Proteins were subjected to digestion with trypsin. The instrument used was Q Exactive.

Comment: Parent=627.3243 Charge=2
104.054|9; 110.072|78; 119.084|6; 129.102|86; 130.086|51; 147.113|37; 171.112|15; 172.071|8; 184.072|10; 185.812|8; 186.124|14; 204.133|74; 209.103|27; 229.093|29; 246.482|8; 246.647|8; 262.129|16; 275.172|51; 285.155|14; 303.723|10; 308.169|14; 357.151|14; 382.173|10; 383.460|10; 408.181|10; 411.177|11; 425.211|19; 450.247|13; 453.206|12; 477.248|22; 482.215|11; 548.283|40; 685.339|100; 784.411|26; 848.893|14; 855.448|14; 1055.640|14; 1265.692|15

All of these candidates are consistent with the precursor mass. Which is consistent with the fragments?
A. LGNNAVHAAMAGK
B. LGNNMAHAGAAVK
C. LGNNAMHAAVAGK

A. Count of matched b and y ions: 10 for A, 4 for B and 7 for C.

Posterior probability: 0.99
Assignments: imm. M at 104.054 | imm. H at 110.072 | y1-H2O at 129.102 | y1-NH3 at 130.086 | y1 at 147.113 | b2 at 171.112 | internal-GN at 172.071 | y2-H2O at 186.124 | y2 at 204.133 | internal-HA at 209.103 | internal-NN at 229.093 | y3 at 275.172 | b3 at 285.155 | internal-AVH at 308.169 | internal-GNNA at 357.151 | b4-NH3 at 382.173 | internal-HAAM at 411.177 | b5-NH3 at 453.206 | y5 at 477.248 | y6 at 548.283 | y7 at 685.339 | y8 at 784.411 | y9 at 855.448